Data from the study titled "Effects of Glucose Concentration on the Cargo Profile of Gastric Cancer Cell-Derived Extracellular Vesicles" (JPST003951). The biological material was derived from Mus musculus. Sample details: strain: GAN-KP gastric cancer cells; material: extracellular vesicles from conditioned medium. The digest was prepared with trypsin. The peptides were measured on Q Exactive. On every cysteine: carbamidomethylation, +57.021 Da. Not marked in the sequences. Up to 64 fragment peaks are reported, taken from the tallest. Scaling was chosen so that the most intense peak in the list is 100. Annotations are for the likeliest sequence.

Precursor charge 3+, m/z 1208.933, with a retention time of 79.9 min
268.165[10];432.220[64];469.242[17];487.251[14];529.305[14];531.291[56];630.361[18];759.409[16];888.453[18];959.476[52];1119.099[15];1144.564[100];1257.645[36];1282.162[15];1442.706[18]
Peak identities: {"432.220": "y3", "469.242": "b6-18", "487.251": "b6", "531.291": "y4", "630.361": "y5", "759.409": "y6", "888.453": "y7", "959.476": "y8", "1144.564": "y10", "1257.645": "y11"}
Candidate: ASGASILSTLANLEGEETFEVTM[+15.9949]LGQAEEVVQER (confidence 0.90)
Modifications: oxidation on M23 | Elemental formula: C153H250N40O59S | Calculated monoisotopic mass: 3623.7513 Da | Intensity explained: 85% | Cleavages seen: 9 of 33 | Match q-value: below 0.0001 | Protein: T-complex protein 1 subunit alpha (Tcp1, P11983) | Position in protein: 322-355 | Organism: Mus musculus | Neutral mass: 3623.777 Da | Stretches of unproven order: A1-I6, L7-M23, G25-Q26, Q32-R34